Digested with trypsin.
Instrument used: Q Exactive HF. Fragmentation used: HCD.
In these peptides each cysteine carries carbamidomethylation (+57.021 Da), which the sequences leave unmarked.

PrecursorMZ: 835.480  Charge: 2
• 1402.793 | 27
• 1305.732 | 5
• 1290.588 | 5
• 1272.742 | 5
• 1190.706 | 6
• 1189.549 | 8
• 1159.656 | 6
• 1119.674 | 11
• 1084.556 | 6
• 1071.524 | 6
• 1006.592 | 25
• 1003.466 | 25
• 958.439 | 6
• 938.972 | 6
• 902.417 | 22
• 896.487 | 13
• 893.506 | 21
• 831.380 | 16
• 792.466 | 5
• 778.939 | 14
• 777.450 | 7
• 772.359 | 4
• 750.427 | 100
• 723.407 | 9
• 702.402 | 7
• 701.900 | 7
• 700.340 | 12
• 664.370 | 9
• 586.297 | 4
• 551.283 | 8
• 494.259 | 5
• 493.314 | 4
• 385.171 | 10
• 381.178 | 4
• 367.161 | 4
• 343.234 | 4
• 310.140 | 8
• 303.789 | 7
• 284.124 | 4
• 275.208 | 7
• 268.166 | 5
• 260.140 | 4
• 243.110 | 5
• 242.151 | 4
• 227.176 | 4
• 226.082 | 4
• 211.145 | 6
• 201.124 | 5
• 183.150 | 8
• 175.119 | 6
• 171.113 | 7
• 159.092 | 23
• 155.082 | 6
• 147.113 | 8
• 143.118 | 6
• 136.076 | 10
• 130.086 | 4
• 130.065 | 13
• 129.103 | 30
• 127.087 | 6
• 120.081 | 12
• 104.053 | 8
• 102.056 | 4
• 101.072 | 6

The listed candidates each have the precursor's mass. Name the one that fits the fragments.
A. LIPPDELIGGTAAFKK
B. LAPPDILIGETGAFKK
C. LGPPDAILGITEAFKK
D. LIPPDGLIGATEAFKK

Choose C, LGPPDAILGITEAFKK. How many b and y ions match? 5 for A, 5 for B, 18 for C and 6 for D.

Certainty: 0.99
Peaks accounted for: [(102.056, "imm(E)"), (120.081, "imm(F)"), (127.087, "internal GP-CO"), (129.103, "y1-H2O"), (130.086, "y1-NH3"), (143.118, "a2"), (147.113, "y1"), (155.082, "internal GP"), (171.113, "b2"), (227.176, "internal IL"), (268.166, "b3"), (275.208, "y2"), (284.124, "internal PDA"), (310.140, "internal PPD"), (367.161, "internal GPPD"), (381.178, "internal PPDA"), (493.314, "y4"), (494.259, "internal PPDAI"), (551.283, "b6"), (664.370, "b7"), (701.900, "y13 2+"), (702.402, "y13 2+ 13C"), (723.407, "y6"), (750.427, "y14 2+"), (777.450, "b8"), (778.939, "y15 2+"), (893.506, "y8"), (1006.592, "y9"), (1119.674, "y10"), (1190.706, "y11"), (1305.732, "y12"), (1402.793, "y13")]
Probably mixed in: KIAVGIDNESGMTWTAMNTYFR, charge 3, m/z 835.74; its peaks: y1 175.119, y4 586.297, y5 700.340, y6 831.380, y7 902.417, y8 1003.466, b11 1084.556, y9 1189.549, y10 1290.588